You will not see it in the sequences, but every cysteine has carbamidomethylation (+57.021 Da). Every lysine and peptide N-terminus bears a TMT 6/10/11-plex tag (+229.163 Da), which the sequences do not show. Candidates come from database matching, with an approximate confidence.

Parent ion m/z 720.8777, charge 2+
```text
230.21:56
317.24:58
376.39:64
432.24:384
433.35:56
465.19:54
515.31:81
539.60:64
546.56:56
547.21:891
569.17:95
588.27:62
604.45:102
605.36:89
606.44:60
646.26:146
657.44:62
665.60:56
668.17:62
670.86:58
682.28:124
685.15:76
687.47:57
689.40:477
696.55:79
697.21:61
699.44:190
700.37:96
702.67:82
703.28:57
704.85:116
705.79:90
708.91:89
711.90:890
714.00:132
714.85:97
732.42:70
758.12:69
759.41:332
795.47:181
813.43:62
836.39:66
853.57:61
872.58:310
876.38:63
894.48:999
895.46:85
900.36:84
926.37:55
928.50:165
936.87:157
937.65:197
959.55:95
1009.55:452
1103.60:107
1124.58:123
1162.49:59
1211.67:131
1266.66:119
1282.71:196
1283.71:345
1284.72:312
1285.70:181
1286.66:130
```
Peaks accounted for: 317.24: b1; 432.24: b2; 433.35: b2 M+1; 465.19: y4-NH3; 547.21: b3; 569.17: y5; 646.26: b4; 682.28: y6; 711.90: p-H2O++; 759.41: b5; 795.47: y7; 872.58: b6; 894.48: y8; 895.46: y8 M+1; 959.55: b7; 1009.55: y9; 1103.60: b9; 1124.58: y10; 1266.66: b10
Best candidate: SDDVILSSGYR, probability 99%
Elemental formula: C59[13C]4H102N15[15N]O22
Calculated monoisotopic mass: 1439.7459 Da
Precursor error: -3.5 ppm
Explained intensity: 53%
Backbone bonds with an ion: 9 of 10
From protein: Acyl-coenzyme A synthetase ACSM3, mitochondrial (Acsm3, Q6SKG1)
Residues: 471-481
Observed mass: 1439.741 Da
Order not fixed by the main ion series: S8-G9

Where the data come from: Material from Rattus norvegicus was analysed. The sample: strain: Han Wistar (RjHan:WI); time: 12 weeks on diet; diet: CDAA and CSAA animals mixed in one TMT plex. Protein digestion was performed with trypsin. Instrument used: Orbitrap Fusion Lumos. Fragmentation used: CID. Fragment m/z values are accurate only to about 0.5.